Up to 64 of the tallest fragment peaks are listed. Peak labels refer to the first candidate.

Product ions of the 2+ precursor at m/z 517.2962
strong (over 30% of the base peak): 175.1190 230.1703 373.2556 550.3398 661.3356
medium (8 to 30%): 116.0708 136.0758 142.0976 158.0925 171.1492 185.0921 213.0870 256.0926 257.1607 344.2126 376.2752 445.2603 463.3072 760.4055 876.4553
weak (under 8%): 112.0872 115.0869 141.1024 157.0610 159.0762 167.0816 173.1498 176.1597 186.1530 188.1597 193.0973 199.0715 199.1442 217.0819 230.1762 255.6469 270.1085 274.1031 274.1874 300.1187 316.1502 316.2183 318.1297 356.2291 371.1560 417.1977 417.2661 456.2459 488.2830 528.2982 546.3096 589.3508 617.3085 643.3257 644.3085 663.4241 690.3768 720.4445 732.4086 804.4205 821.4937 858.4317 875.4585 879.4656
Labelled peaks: 175.1190 -> y1 +R | 274.1874 -> y2 +V | 373.2556 -> y3 +V | 488.2830 -> y4 +D | 690.3768 -> y6 +TT | 344.2126 -> b1 +(tmt)-N | 445.2603 -> b2 +T | 546.3096 -> b3 +T | 661.3356 -> b4 +D | 760.4055 -> b5 +V | 158.0925 -> y1-NH3 | 257.1607 -> y2-NH3 | 356.2291 -> y3-NH3 | 528.2982 -> b3-H2O | 643.3257 -> b4-H2O | 644.3085 -> b4-NH3 | 316.2183 -> a1 | 417.2661 -> a2 | 732.4086 -> a5 | 171.1492 -> int(VV-CO) | 199.0715 -> int(TD-H2O) | 199.1442 -> int(VV) | 217.0819 -> int(TD) | 300.1187 -> int(TTD-H2O) | 316.1502 -> int(TDV) | 318.1297 -> int(TTD) | 417.1977 -> int(TTDV) | 112.0872 -> imm R-NH3 | 230.1703 -> whole tag
Best hit: (tmt)-NTTDVVR
Match confidence: almost certain
Lower-ranked matches: nothing close
Mods: a TMT 6/10/11-plex tag on the N-terminus; Molecular formula: C40[13C]4H77N12[15N]O15; Theoretical neutral mass: 1032.5767 Da; Explained intensity: 62%; Cleavages seen: 6 of 6; Stretches of unproven order: none

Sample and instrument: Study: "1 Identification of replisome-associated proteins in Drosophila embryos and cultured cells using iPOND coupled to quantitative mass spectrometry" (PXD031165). The sample under study is from Drosophila melanogaster. Experimental condition: material: whole embryos; time: 3-5 h after egg laying (post-MZT); extract: iPOND streptavidin pull-down of EdU-labelled nascent chromatin; multiplexed conditions: EdU pulse and thymidine chase replicates. Protease: trypsin. Fragmentation: HCD.